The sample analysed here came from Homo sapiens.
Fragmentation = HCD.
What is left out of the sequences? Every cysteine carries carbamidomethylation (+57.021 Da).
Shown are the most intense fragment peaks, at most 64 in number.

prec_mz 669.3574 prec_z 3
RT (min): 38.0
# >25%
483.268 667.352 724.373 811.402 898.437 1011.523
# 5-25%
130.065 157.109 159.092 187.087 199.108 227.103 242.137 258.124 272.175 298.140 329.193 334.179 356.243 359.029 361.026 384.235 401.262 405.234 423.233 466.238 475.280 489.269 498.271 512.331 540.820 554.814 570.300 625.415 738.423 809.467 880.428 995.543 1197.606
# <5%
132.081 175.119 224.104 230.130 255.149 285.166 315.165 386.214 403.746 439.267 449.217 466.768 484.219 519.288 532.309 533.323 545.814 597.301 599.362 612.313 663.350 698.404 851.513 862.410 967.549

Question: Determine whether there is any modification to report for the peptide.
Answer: No, there is none to report.

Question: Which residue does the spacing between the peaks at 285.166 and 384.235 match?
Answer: The distance between the peaks is 99.069, which fits the residue mass of valine (V), 99.068.

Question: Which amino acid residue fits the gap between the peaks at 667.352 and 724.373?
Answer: The spacing comes out at 57.021. That corresponds to glycine (G), residue mass 57.021.

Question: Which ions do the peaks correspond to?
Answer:
175.119 y1
329.193 y3
386.214 y4
483.268 y5
242.137 y5++
570.300 y6
667.352 y7
334.179 y7++
724.373 y8
811.402 y9
898.437 y10
1011.523 y11
1197.606 y12
285.166 b2
384.235 b3
512.331 b4
738.423 b6
809.467 b7
405.234 b7++
995.543 b8
498.271 b8++
554.814 b9++
157.109 y1-H2O
466.238 y5-NH3
880.428 y10-H2O
489.269 b8-H2O++
545.814 b9-H2O++
356.243 a3
967.549 a8
663.350 parent-H2O+++
199.108 int(PE-CO)
227.103 int(PE)
230.130 int(AW-CO)
258.124 int(AW)
298.140 int(PEA)
484.219 int(PEAW)
597.301 int(PEAWL)
159.092 imm(W)

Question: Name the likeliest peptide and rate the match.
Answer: RQVKPEAWLSSGPSPGPGR (99%)

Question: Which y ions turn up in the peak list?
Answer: y1, y3, y4, y5, y6, y7, y8, y9, y10, y11 and y12.